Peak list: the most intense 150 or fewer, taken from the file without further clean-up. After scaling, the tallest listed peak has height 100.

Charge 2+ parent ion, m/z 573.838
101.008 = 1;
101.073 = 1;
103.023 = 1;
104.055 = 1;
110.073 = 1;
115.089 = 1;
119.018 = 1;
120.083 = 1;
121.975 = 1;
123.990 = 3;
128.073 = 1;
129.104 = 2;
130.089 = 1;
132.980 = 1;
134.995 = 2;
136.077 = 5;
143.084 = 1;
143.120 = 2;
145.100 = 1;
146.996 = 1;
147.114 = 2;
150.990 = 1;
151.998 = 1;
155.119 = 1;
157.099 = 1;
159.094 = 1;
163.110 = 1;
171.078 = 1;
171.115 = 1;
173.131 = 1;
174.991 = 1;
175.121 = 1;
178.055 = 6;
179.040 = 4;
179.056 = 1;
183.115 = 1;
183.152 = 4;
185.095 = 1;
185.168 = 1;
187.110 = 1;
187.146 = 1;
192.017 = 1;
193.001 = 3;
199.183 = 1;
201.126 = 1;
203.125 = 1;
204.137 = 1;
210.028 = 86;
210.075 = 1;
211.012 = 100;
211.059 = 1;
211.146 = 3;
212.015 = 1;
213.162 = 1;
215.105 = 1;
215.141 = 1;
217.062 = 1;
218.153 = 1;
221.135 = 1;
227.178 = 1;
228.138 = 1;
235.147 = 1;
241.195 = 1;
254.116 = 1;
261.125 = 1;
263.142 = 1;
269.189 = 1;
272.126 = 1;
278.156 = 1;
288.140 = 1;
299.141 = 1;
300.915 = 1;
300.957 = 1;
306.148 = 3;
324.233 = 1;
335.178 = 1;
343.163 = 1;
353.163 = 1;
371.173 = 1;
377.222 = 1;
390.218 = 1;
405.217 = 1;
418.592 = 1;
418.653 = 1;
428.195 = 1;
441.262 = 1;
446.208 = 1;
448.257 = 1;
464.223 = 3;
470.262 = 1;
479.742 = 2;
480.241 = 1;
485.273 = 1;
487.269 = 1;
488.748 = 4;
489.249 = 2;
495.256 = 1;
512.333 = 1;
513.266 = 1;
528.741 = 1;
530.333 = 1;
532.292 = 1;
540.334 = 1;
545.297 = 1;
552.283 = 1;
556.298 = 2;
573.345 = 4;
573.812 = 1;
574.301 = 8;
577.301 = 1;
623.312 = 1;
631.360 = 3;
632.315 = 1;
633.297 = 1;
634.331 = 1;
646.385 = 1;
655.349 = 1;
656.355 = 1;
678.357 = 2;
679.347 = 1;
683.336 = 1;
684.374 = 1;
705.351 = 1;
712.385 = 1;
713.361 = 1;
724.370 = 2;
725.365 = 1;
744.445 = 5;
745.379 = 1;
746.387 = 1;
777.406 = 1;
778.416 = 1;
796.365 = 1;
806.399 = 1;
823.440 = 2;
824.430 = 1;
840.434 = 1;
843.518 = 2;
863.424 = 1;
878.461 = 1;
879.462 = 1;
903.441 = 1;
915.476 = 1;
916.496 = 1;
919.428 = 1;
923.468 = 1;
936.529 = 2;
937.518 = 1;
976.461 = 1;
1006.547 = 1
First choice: PIIVTAGNYAK
Confidence: toss-up, 60%
Close rivals: none of these - toss-up, 40%
Marked peaks: 129.10 (y1-H2O); 130.09 (y1-NH3); 136.08 (immonium Y); 147.11 (y1); 183.15 (a2); 201.13 (y2-NH3); 211.15 (b2); 218.15 (y2); 324.23 (b3); 552.28 (y5); 724.37 (y7); 823.44 (y8); 936.53 (y9)

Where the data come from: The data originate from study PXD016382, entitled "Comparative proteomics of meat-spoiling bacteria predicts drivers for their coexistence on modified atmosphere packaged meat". The peptides come from proteins digested with trypsin. The mass spectrometer used was Q Exactive HF-X, with HCD as the fragmentation method.